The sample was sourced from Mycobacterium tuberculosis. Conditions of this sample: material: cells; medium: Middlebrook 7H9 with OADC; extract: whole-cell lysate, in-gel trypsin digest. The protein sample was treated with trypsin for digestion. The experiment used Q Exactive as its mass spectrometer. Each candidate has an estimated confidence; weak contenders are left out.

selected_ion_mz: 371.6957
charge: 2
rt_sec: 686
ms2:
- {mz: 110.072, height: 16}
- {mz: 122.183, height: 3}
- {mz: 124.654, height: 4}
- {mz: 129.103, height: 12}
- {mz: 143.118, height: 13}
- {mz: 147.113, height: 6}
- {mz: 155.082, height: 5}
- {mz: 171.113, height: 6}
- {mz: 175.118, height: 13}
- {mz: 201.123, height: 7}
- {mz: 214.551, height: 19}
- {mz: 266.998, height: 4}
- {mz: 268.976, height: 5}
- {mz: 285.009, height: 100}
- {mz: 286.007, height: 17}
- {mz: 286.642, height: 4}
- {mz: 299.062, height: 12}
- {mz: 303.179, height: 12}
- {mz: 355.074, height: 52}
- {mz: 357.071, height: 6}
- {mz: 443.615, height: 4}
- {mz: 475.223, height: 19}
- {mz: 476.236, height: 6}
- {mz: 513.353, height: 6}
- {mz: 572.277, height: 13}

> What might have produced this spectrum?
AVPGDGAR
Certainty: probable

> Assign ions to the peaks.
a2 (143.118), b2 (171.113), y1 (175.118), y6++ (286.642), y3 (303.179), y5 (475.223), y6 (572.277)

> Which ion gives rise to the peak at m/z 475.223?
m/z 475.223 is assigned as y5, that is, the last 5 residues (GDGAR), charge 1+.